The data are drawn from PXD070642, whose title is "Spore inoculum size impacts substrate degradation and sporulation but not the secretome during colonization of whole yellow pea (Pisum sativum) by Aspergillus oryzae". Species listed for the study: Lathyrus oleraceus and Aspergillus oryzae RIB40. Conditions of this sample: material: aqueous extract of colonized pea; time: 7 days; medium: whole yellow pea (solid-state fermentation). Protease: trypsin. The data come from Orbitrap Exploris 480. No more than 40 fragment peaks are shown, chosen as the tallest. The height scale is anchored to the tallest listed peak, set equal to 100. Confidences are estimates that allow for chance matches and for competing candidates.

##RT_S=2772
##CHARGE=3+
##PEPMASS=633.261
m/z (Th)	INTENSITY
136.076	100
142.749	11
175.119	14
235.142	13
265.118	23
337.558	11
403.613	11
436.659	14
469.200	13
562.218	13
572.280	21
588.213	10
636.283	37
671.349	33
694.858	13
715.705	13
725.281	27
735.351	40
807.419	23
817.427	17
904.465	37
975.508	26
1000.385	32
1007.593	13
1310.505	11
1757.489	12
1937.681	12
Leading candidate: YPDADYM[+15.9949]QYVM[+15.9949]DQAR
Confidence: 90%
Theoretical neutral mass: 1896.7659 Da; Share of listed intensity explained: 53%; Bond coverage: 6 of 14; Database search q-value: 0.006; Species: Aspergillus oryzae; Measured neutral mass: 1896.761 Da; Order not fixed by the main ion series: Y1-D5, M7-Q8, M11-A14
Interpreted peaks:
- immonium Y, 136.076
- y1, 175.119
- b5, 562.218
- y5-CH4SO, 572.280
- y5, 636.283
- y6-CH4SO, 671.349
- b6, 725.281
- y6, 735.351
- b8, 1000.385